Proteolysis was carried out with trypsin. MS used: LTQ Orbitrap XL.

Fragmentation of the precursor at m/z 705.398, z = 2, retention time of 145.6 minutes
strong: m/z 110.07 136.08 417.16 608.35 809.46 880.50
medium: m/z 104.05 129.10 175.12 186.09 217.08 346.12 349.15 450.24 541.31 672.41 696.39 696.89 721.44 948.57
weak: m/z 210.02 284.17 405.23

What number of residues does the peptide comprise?
A total of 12 residues.

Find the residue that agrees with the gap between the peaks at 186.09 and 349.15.
It works out to 163.06, which fits tyrosine (Y) (residue mass 163.06).

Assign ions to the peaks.
608.35 -> y5+, 136.08 -> imm. Y, 110.07 -> imm. H, 696.89 -> p-NH3++, 129.10 -> y1-H2O+, 349.15 -> b3+, 721.44 -> y6+, 696.39 -> p-H2O++, 186.09 -> b2+, 948.57 -> y8+, 284.17 -> y2+

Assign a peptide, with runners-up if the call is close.
QGYLNLLPVQHK
Confidence: 99%
Likely interfering peptide: SEEAIAHLAELAR [z=2] - 175.12 -> y1+, 217.08 -> b2+, 346.12 -> b3+, 417.16 -> b4+, 672.41 -> y6+, 809.46 -> y7+, 880.50 -> y8+